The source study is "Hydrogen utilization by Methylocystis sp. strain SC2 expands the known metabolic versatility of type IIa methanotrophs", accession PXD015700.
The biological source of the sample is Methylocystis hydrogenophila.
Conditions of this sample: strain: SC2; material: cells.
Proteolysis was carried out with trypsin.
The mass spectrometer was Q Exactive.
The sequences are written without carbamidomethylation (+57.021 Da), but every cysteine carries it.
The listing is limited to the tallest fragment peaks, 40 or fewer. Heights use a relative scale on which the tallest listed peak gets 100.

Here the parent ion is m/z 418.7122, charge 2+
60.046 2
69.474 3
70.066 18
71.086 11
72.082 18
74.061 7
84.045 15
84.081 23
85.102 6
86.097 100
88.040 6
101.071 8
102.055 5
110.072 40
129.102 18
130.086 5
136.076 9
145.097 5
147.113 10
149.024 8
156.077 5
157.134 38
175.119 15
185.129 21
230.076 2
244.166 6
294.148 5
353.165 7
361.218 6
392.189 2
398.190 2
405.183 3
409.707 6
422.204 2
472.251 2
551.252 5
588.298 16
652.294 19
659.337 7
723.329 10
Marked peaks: 147.113 = y1 +K | 294.148 = y2 +M[Oxidation] | 422.204 = y3 +Q | 551.252 = y4 +E | 652.294 = y5 +T | 723.329 = y6 +A | 185.129 = b2 +LA | 129.102 = y1-H2O | 130.086 = y1-NH3 | 405.183 = y3-NH3 | 588.298 = y5-CH4SO | 659.337 = y6-CH4SO | 353.165 = y6-H2O++ | 157.134 = a2 | 409.707 = prec-H2O++ | 74.061 = immonium T | 84.045 = immonium E-H2O | 84.081 = immonium K-NH3 | 86.097 = immonium L/I | 101.071 = immonium Q | 102.055 = immonium E
Top candidate: LATEQM[Oxidation]K
Probability: 99%
Formula: C34H61N9O13S | Error: -1.3 ppm | Neutral mass: 835.410 Da